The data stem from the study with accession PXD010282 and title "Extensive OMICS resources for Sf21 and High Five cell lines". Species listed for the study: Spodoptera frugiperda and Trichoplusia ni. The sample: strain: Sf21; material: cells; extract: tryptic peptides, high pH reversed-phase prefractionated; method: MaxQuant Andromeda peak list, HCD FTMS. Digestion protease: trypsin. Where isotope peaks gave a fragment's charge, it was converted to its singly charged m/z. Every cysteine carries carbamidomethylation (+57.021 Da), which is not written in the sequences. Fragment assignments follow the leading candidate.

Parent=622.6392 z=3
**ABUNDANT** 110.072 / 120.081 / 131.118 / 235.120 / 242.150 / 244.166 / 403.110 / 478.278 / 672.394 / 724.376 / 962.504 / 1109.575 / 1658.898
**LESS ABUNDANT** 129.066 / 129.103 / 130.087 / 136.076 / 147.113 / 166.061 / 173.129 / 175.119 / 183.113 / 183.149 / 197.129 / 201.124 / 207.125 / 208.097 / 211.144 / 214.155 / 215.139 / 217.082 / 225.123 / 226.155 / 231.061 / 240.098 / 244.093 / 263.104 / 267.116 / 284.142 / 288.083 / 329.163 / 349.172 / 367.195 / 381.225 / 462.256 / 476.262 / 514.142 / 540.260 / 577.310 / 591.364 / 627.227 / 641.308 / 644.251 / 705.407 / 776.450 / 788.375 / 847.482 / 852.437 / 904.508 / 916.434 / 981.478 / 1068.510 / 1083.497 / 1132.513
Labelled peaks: {"110.072": "imm(H)", "120.081": "imm(F)", "129.103": "y1-H2O", "130.087": "y1-NH3", "147.113": "y1", "214.155": "a2", "225.123": "b2-NH3", "226.155": "y2-H2O", "242.150": "b2", "244.166": "y2", "288.083": "internal DDG", "381.225": "y3", "403.110": "internal DDGD", "476.262": "internal QLPH", "478.278": "y4", "591.364": "y5", "627.227": "b6-NH3", "644.251": "b6", "847.482": "y7", "962.504": "y8", "1109.575": "y9"}
Match: LQDDGDIFDQQLPHPK
Probability correct: 99%
Alternative assignments: none found
Share of listed intensity explained: 45%
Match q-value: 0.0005
Order not shown by the fragments: L1-Q2, D3-D6